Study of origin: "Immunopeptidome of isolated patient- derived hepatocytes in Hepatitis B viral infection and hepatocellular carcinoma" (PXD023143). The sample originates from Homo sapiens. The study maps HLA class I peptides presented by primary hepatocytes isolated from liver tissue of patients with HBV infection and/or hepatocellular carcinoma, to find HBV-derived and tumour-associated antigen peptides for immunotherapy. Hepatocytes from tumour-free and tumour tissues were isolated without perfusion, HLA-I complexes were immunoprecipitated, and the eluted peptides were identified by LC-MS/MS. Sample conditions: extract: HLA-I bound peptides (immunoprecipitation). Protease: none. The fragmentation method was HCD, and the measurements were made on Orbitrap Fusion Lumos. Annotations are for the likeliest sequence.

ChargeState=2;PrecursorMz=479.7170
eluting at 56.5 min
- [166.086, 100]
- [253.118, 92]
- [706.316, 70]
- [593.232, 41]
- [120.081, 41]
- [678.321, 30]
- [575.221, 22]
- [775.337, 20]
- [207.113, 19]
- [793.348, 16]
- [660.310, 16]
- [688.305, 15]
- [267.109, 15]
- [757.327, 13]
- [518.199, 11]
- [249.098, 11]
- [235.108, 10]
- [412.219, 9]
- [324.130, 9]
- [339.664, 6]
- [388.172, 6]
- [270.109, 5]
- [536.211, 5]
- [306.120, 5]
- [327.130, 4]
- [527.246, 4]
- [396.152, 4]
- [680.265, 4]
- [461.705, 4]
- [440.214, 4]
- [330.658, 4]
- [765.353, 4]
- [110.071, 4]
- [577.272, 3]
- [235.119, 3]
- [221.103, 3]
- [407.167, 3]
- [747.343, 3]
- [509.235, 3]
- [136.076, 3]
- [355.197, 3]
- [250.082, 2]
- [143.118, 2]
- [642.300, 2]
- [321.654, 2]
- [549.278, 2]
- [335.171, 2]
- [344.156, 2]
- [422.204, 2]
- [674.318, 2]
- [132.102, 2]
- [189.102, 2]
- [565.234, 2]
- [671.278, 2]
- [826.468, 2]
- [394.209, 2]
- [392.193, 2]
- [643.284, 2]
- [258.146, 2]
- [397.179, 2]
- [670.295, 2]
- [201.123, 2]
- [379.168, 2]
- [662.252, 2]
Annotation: {"166.086": "y1 +F", "253.118": "y2 +S", "267.109": "b2 +EH", "324.130": "b3 +G", "536.211": "b5 +PD", "593.232": "b6 +G", "706.316": "b7 +I", "793.348": "b8 +S", "397.179": "b8²⁺", "235.108": "y2-H2O", "674.318": "y7-H2O", "249.098": "b2-H2O", "306.120": "b3-H2O", "518.199": "b5-H2O", "575.221": "b6-H2O", "688.305": "b7-H2O", "775.337": "b8-H2O", "388.172": "b8-H2O²⁺", "565.234": "a6", "678.321": "a7", "765.353": "a8", "201.123": "IS internal", "258.146": "GIS internal", "270.109": "GPD internal", "327.130": "GPDG internal", "407.167": "HGPD internal", "110.071": "immonium H", "120.081": "immonium F"}
Likeliest peptide: EHGPDGISF
Match confidence: very strong, 99%
Mods: none; Formula: C42H59N11O15; Explained intensity: 79%; Bonds covered: 6 of 8; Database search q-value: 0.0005; Protein: Xanthine dehydrogenase/oxidase (XDH, P47989); Species: Homo sapiens; Observed mass: 957.419 Da